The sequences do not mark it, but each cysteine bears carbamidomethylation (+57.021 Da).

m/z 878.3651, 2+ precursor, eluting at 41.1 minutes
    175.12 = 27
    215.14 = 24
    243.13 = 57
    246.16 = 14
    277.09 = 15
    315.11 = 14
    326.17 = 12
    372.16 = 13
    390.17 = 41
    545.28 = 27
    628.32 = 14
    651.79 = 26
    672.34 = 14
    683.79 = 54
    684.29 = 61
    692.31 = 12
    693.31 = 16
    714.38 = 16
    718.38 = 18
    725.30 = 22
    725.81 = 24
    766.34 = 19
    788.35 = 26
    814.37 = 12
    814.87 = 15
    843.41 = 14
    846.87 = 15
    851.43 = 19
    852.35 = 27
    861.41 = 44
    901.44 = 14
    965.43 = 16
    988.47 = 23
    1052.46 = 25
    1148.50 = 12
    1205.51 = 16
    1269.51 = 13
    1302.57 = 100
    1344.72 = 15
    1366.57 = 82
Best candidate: IEM[Oxidation]PGCSLCM[Oxidation]GNQAR (high)
Calculated mass: 1754.7208 Da; Matched intensity: 74%; Precursor neutral mass: 1754.716 Da; Order not shown by the fragments: I1-E2, G5-C6, G11-Q13
Annotated peaks: 175.12 is y1 +R, 246.16 is y2 +A, 545.28 is y5 +GNQ, 692.31 is y6 +M[Oxidation], 852.35 is y7 +C, 965.43 is y8 +L, 1052.46 is y9 +S, 1269.51 is y11 +GC, 1366.57 is y12 +P, 683.79 is y12 2+, 243.13 is b2 +IE, 390.17 is b3 +M[Oxidation], 628.32 is y6-CH4SO, 788.35 is y7-CH4SO, 901.44 is y8-CH4SO, 988.47 is y9-CH4SO, 1148.50 is y10-CH4SO, 1205.51 is y11-CH4SO, 1302.57 is y12-CH4SO, 651.79 is y12-CH4SO 2+, 326.17 is b3-CH4SO, 372.16 is b3-H2O, 215.14 is a2, 277.09 is internal EM[Oxidation], 315.11 is internal PGC, 684.29 is y12 2+ isotope

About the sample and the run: Enzyme: trypsin. The instrument was Q Exactive.